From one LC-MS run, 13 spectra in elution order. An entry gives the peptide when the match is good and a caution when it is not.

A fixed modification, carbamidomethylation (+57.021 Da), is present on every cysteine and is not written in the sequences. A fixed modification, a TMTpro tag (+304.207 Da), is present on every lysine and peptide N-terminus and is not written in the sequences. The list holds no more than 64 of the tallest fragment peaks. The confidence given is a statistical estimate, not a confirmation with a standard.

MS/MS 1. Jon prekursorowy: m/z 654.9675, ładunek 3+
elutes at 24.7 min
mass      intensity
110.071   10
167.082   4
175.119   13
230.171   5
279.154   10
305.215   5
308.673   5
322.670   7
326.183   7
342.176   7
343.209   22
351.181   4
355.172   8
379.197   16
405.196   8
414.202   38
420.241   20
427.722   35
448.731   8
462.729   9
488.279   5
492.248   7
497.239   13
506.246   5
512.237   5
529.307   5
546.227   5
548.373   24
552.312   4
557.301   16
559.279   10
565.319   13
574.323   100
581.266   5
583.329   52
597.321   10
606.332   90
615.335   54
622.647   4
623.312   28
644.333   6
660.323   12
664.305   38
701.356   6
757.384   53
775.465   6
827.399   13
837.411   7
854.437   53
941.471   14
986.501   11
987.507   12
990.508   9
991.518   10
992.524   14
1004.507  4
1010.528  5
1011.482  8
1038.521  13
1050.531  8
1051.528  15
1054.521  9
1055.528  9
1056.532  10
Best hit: DHSGGS(ph)PSPPTSEPAR
Probability correct: 99%
Peak assignments:
110.071  imm. H
175.119  y1
279.154  b2 2+
305.215  tag ion
322.670  b3 2+
326.183  y3-NH3
342.176  b4-H2O 2+
343.209  y3
351.181  b4 2+
379.197  y7 2+
414.202  b6-H3PO4 2+
420.241  b1
427.722  y8 2+
462.729  b7-H3PO4 2+
506.246  b8-H3PO4 2+
512.237  int PPTSE
529.307  a2
546.227  b8-H2O 2+
557.301  b2
559.279  y5
644.333  b3
701.356  b4
757.384  y7
827.399  b6-H3PO4
837.411  y8-NH3
854.437  y8
941.471  y9
1011.482  b8-H3PO4
1038.521  y10

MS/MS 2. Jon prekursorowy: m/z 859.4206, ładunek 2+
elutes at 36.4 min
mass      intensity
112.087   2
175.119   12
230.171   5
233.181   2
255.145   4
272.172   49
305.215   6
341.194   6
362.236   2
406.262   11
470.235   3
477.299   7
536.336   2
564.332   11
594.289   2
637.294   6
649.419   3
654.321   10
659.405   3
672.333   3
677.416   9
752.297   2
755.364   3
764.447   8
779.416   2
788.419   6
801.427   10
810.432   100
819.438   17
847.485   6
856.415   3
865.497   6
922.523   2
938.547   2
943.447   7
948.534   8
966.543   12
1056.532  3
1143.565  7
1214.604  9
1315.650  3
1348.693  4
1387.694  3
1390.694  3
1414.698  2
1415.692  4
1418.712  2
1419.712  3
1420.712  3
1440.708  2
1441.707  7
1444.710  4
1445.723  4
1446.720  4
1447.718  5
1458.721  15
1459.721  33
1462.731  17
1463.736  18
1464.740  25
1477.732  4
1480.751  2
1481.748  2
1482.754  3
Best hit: TASLSTTPSES(ph)PR
Probability correct: 99%
Peak assignments:
112.087  imm. R-NH3
175.119  y1
255.145  y2-NH3
272.172  y2
305.215  tag ion
341.194  y3-H3PO4
406.262  b1
470.235  y4-H3PO4
477.299  b2
536.336  a3
564.332  b3
649.419  a4
654.321  y6-H3PO4
659.405  b4-H2O
677.416  b4
752.297  y6
755.364  y7-H3PO4
764.447  b5
810.432  parent-H3PO4 2+
847.485  b6-H2O
856.415  y8-H3PO4
865.497  b6
938.547  a7
943.447  y9-H3PO4
948.534  b7-H2O
966.543  b7
1056.532  y10-H3PO4
1143.565  y11-H3PO4
1214.604  y12-H3PO4
1348.693  b11-H3PO4

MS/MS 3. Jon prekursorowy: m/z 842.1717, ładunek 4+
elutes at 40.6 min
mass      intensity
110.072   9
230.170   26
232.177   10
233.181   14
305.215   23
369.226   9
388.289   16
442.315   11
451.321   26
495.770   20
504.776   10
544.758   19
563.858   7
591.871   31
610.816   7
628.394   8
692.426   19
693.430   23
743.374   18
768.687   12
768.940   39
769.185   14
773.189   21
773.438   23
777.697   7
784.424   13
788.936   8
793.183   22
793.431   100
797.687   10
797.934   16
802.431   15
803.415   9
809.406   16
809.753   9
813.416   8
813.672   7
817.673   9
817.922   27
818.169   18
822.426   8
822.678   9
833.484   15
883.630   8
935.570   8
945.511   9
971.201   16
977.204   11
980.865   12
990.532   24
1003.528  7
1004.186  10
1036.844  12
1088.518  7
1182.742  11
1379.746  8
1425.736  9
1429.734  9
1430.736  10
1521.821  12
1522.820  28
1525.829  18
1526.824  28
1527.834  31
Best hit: no confident match

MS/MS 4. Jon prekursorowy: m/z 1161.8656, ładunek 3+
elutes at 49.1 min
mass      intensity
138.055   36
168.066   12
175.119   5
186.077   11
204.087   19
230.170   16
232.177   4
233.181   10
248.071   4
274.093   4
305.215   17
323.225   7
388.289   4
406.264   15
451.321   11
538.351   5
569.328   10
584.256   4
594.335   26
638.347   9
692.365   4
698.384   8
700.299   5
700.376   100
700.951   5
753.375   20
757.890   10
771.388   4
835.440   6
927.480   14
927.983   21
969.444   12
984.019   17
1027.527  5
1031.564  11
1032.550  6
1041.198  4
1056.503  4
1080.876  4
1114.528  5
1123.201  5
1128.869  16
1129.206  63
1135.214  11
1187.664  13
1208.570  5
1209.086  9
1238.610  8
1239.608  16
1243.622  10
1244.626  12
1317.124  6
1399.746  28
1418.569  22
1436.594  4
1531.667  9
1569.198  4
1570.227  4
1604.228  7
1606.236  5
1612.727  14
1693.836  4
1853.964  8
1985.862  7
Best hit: TYS(ph)DTDSCSDIPLEDPDRPVHCSK with an M+1 precursor
Probability correct: 55%
Other possibilities: TYSDT(ph)DSCSDIPLEDPDRPVHCSK with an M+1 precursor 45%
Same sequence; the site is what is uncertain.
Peak assignments (best match):
248.071  int SC
305.215  tag ion
406.264  b1
451.321  y1
538.351  y2
569.328  b2
594.335  y7 2+
638.347  b3-H3PO4
698.384  y3
700.376  y9 2+
753.375  b4-H3PO4
757.890  y10 2+
835.440  y4
927.480  y13 2+
927.983  y13 2+ iso1
969.444  b6-H3PO4
984.019  y14 2+
1031.564  y6
1128.869  parent-H3PO4 3+
1129.206  parent-H3PO4 3+ iso1
1187.664  y7
1208.570  y18 2+
1399.746  y9
1418.569  b10-H3PO4
1531.667  b11-H3PO4
1853.964  y13
1985.862  b15-H3PO4

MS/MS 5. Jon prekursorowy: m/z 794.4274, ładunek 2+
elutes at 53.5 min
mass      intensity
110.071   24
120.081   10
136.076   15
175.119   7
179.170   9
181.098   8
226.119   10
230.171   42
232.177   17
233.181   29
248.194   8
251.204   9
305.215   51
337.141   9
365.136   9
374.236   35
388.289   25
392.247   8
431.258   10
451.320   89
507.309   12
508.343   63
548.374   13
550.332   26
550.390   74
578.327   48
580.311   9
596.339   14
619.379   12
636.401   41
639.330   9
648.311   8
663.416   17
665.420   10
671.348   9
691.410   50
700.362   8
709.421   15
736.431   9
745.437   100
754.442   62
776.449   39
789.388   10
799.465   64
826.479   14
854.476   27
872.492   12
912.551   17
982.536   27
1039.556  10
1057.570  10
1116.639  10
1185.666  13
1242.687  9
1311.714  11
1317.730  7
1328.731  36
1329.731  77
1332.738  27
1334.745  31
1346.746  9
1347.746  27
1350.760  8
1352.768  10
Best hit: S(ph)GFIYQGK
Probability correct: 99%
Peak assignments:
120.081  imm. F
136.076  imm. Y
305.215  tag ion
431.258  b2-H3PO4
451.320  y1
508.343  y2
578.327  b3-H3PO4
619.379  y3-NH3
636.401  y3
648.311  a3
691.410  b4-H3PO4
745.437  parent-H3PO4 2+
789.388  b4
799.465  y4
854.476  b5-H3PO4
912.551  y5
982.536  b6-H3PO4
1039.556  b7-H3PO4
1116.639  y7

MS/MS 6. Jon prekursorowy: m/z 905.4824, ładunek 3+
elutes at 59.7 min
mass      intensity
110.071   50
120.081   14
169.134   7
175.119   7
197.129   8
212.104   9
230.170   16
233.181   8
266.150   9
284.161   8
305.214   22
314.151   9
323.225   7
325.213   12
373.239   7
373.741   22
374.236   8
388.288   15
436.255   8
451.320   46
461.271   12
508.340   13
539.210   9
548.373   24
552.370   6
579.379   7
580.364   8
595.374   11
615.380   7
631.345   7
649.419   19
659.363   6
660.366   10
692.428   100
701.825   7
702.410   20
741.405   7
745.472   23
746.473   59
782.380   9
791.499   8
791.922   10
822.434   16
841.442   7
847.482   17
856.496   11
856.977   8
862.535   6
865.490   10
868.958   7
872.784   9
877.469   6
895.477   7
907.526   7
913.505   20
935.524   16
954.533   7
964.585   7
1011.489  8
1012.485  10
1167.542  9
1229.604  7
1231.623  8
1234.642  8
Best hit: S(ph)IGASPNPFSVHTATAVPSGK with an M+1 precursor
Probability correct: 75%
Other possibilities: SIGAS(ph)PNPFSVHTATAVPSGK with an M+1 precursor 10%
Same sequence; the site is what is uncertain.
Peak assignments (best match):
110.071  imm. H
120.081  imm. F
266.150  int VPS-H2O
284.161  int VPS
305.214  tag ion
451.320  y1
508.340  y2
595.374  y3
615.380  b4-H3PO4
692.428  y4
702.410  b5-H3PO4
782.380  b5-H2O
791.499  y5
862.535  y6
877.469  b15-H3PO4 2+
913.505  b7-H3PO4
1011.489  b7
1012.485  b7 iso1

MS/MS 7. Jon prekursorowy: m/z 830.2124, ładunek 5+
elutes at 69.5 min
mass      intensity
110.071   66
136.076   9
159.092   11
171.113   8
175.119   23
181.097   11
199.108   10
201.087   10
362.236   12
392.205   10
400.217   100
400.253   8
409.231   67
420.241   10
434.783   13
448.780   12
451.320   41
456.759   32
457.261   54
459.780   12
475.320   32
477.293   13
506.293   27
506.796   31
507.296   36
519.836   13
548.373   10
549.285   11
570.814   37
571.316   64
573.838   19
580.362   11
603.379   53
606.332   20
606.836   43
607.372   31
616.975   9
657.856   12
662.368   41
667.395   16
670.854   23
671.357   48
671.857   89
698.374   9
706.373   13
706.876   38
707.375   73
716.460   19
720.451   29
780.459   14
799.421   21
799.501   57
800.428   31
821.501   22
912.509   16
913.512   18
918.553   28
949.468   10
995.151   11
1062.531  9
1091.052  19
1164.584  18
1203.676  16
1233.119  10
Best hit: GLQLT(ph)PGIGGM(ox)QQHFFDDEDRTVPSTPTLVVPHR with an M+1 precursor
Probability correct: 35%
Other possibilities: GLQLT(ph)PGIGGM(ox)Q(deam)QHFFDDEDRTVPSTPTLVVPHR 25%; GLQLT(ph)PGIGGM(ox)QQ(deam)HFFDDEDRTVPSTPTLVVPHR 25%
The extra dalton could be deamidation or an isotope peak.
Peak assignments (best match):
110.071  imm. H
175.119  y1
362.236  b1
392.205  y3-NH3
409.231  y3
459.780  y8 2+
475.320  b2
603.379  b3
607.372  y5
716.460  b4
720.451  y6
780.459  y14 2+
799.501  b5-H3PO4
821.501  y7
918.553  y8
1091.052  y19 2+
1164.584  y20 2+
1203.676  y11
1233.119  y21 2+

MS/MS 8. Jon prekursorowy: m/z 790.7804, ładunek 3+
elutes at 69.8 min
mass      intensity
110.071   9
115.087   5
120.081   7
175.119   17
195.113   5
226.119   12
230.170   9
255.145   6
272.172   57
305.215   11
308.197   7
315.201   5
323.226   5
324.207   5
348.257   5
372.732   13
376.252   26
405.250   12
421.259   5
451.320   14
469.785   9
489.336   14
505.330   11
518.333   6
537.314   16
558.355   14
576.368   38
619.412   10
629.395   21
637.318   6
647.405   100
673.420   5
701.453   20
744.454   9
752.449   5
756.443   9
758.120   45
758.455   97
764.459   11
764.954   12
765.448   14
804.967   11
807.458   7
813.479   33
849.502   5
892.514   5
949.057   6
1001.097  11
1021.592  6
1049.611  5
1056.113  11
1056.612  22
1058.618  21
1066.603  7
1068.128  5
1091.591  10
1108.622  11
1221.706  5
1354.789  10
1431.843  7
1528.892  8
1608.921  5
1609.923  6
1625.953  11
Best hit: ALSAPPPLISTLGGRPVS(ph)PR
Probability correct: 99%
Peak assignments:
175.119  y1
195.113  int PP
255.145  y2-NH3
272.172  y2
305.215  tag ion
308.197  int PPL
348.257  a1
376.252  b1
405.250  int PPPL
489.336  b2
518.333  int PPPLI
537.314  y5-H3PO4
558.355  b3-H2O
576.368  b3
619.412  a4
629.395  b4-H2O
647.405  b4
744.454  b5
758.120  parent-H3PO4 3+
758.455  parent-H3PO4 3+ iso1
764.954  y15-H3PO4 2+
765.448  y15-H3PO4 2+ iso1
807.458  y8-H3PO4
813.479  y16-H3PO4 2+
892.514  y18-H3PO4 2+
949.057  y19-H3PO4 2+
1001.097  b18-H3PO4 2+
1021.592  y10-H3PO4
1108.622  y11-H3PO4
1221.706  y12-H3PO4
1431.843  y14-H3PO4
1528.892  y15-H3PO4
1625.953  y16-H3PO4

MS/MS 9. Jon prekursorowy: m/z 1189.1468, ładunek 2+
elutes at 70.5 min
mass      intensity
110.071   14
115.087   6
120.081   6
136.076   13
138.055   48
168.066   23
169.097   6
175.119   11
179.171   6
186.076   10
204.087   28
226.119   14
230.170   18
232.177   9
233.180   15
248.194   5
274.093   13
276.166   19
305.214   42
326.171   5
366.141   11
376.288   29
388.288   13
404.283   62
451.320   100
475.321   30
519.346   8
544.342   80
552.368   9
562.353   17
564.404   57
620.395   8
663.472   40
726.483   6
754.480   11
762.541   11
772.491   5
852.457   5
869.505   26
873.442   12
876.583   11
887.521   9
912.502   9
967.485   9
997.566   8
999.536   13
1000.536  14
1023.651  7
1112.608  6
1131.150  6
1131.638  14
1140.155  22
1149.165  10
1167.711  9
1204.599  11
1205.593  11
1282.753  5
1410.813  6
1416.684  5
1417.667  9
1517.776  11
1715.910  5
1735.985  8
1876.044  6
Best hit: VAS(ph)PLDQN(deam)GSFNVVIK
Probability correct: 75%
Other possibilities: VAS(ph)PLDQNGSFNVVIK with an M+1 precursor 10%
The extra dalton could be deamidation or an isotope peak.
Peak assignments (best match):
120.081  imm. F
305.214  tag ion
326.171  int PLD
376.288  a1
404.283  b1
451.320  y1
475.321  b2
544.342  b3-H3PO4
564.404  y2
663.472  y3
754.480  b5-H3PO4
762.541  y4
852.457  b5
869.505  b6-H3PO4
876.583  y5
967.485  b6
997.566  b7-H3PO4
1023.651  y6
1140.155  parent-H3PO4 2+
1167.711  y8
1715.910  b14-H3PO4

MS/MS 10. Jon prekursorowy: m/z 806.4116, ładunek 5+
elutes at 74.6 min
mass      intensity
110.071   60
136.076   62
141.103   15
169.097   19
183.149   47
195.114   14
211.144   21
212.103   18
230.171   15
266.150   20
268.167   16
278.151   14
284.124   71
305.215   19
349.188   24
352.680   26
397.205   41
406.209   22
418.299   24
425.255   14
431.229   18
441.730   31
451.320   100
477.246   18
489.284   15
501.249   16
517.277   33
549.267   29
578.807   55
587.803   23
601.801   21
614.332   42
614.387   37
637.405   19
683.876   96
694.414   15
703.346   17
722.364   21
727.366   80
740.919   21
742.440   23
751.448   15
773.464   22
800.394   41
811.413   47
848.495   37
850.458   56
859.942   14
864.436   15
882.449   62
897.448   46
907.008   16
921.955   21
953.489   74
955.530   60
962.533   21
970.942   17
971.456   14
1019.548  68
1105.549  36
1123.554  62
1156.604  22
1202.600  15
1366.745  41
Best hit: SSSSSAAAST(ph)PPPGPPAPADPLGYLPLHGGYQYK with an M+1 precursor
Probability correct: 60%
Other possibilities: SSSSSAAAS(ph)TPPPGPPAPADPLGYLPLHGGYQYK with an M+1 precursor 30%
Same sequence; the site is what is uncertain.
Peak assignments (best match):
110.071  imm. H
136.076  imm. Y
141.103  int PA-CO
169.097  int PA
183.149  int PL-CO
195.114  int PP
211.144  int PL
266.150  int PPA
268.167  int PLG
284.124  int PAD
305.215  tag ion
349.188  int PPPG
397.205  int ADPL
431.229  int PLGY
451.320  y1
517.277  int PPGPPA
549.267  int PPAPAD
578.807  y7 2+
614.387  y2
683.876  y9 2+
722.364  b5-H2O
742.440  y3
811.413  b6
850.458  y12 2+
864.436  b7-H2O
882.449  b7
907.008  y13 2+
953.489  b8
955.530  y14 2+
962.533  y5
1019.548  y6
1123.554  b10-H3PO4
1156.604  y7
1366.745  y9

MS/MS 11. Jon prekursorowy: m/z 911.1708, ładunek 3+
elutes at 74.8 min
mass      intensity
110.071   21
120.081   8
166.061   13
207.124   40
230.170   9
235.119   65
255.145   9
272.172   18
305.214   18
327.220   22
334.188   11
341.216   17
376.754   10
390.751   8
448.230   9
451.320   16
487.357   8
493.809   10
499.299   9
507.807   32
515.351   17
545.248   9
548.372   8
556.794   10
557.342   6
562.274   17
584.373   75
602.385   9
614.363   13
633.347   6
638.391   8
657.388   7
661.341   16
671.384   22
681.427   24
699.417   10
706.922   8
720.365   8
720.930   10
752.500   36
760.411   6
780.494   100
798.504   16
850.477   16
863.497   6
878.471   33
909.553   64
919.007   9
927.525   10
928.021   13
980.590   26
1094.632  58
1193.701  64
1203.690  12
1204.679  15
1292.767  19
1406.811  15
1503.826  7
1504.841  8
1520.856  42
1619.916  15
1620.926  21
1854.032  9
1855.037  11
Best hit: PLS(ph)PVPHVNNVVNAPLSINIPR
Probability correct: 99%
Peak assignments:
110.071  imm. H
207.124  int PH-CO
235.119  int PH
255.145  y2-NH3
272.172  y2
305.214  tag ion
334.188  int VPH
341.216  int INI
448.230  int PHVN
487.357  a2
499.299  y4
507.807  b7-H3PO4 2+
515.351  b2
556.794  b7 2+
557.342  b8-H3PO4 2+
562.274  int PHVNN
584.373  b3-H3PO4
614.363  b9-H3PO4 2+
638.391  int PLSINI
661.341  int PHVNNV
671.384  b10-H3PO4 2+
681.427  b4-H3PO4
699.417  y6
720.365  b10 2+
780.494  b5-H3PO4
850.477  a5
878.471  b5
909.553  y8
919.007  y17-NH3 2+
927.525  y17 2+
928.021  y17 2+ iso1
980.590  y9
1094.632  y10
1193.701  y11
1292.767  y12
1406.811  y13
1503.826  y14-NH3
1504.841  y14-NH3 iso1
1520.856  y14
1619.916  y15
1620.926  y15 iso1
1854.032  y17
1855.037  y17 iso1

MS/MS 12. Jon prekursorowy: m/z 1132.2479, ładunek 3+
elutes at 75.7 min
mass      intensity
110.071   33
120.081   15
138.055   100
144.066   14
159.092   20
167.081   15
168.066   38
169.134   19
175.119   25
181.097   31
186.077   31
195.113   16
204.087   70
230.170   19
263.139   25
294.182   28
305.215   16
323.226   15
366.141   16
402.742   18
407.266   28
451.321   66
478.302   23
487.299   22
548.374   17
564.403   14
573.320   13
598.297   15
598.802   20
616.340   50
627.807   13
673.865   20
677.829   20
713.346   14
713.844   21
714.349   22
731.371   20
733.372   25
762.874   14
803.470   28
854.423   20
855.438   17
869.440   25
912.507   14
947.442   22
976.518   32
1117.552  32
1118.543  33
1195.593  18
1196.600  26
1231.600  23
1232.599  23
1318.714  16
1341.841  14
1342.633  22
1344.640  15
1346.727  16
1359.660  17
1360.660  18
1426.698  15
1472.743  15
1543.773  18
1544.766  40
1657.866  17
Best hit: ATTRS(ph)PSWTAPPVIALQNGLSEDEALQR with an M+2 precursor
Probability correct: 60%
Other possibilities: ATTRSPSWT(ph)APPVIALQNGLSEDEALQR with an M+2 precursor 10%; ATTRSPS(ph)WTAPPVIALQNGLSEDEALQR with an M+2 precursor 10%; ATT(ph)RSPSWTAPPVIALQNGLSEDEALQR with an M+2 precursor 5%
Same sequence; the site is what is uncertain.
Peak assignments (best match):
159.092  imm. W
175.119  y1
294.182  int PPV
305.215  tag ion
407.266  int PPVI
478.302  int PPVIA
487.299  y4
616.340  y5
627.807  b8-NH3 2+
677.829  b9-H2O 2+
713.844  b10-NH3 2+
714.349  y6-NH3
731.371  y6
803.470  b5-H3PO4
947.442  y8
1117.552  y10
1231.600  y11
1232.599  y11 iso1
1342.633  y12-NH3
1359.660  y12
1360.660  y12 iso1
1472.743  y13
1543.773  y14
1544.766  y14 iso1

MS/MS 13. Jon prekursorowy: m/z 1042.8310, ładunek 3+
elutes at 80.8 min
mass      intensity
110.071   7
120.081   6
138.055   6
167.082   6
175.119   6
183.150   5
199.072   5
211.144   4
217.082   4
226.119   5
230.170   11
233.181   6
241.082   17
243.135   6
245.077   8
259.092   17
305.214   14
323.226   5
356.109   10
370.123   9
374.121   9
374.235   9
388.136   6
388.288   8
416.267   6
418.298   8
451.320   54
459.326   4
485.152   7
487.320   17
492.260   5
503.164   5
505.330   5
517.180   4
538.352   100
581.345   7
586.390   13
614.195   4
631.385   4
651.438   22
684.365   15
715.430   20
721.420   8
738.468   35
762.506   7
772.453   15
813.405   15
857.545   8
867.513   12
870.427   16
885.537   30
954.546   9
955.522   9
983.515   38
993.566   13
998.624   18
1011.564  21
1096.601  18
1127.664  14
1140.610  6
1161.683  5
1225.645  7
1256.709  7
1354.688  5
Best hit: S(ph)IVEGIIEEEEEDEEGSESISK with an M+1 precursor
Probability correct: 99%
Peak assignments:
199.072  int SE-H2O
217.082  int SE
241.082  int EE-H2O
243.135  int IE
245.077  int ED
259.092  int EE
305.214  tag ion
356.109  int EED-H2O
370.123  int EEE-H2O
374.121  int EED
388.136  int EEE
451.320  y1
487.320  b2-H3PO4
503.164  int EEED
517.180  int EEEE
538.352  y2
586.390  b3-H3PO4
651.438  y3
684.365  b3
715.430  b4-H3PO4
738.468  y4
772.453  b5-H3PO4
813.405  b4
867.513  y5
870.427  b5
885.537  b6-H3PO4
954.546  y6
955.522  a6
983.515  b6
993.566  y7-H2O
998.624  b7-H3PO4
1011.564  y7
1096.601  b7
1127.664  b8-H3PO4
1140.610  y8
1225.645  b8
1256.709  b9-H3PO4
1354.688  b9

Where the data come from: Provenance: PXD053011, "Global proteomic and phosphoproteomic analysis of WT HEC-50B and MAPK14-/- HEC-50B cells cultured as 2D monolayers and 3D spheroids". The sample analysed here came from Homo sapiens. CSK lysis, reduction/alkylation, LysC/trypsin digestion, TMTpro 16plex labelling, pooling, high pH reversed-phase fractionation, Fe-NTA phosphopeptide enrichment; nanoLC on Aurora C18, 100 min gradient, Orbitrap Exploris 480 turboTMTpro, HCD. Experimental condition: strain: HEC-50B; material: cells; time: 12 days culture; extract: phosphopeptides (Fe-NTA enrichment); mixed conditions: wild type and MAPK14 knockout, 2D monolayer and 3D spheroid; fraction: 3. Proteolysis was carried out with trypsin. MS2 spectra: HCD, acquired on Orbitrap Exploris 480.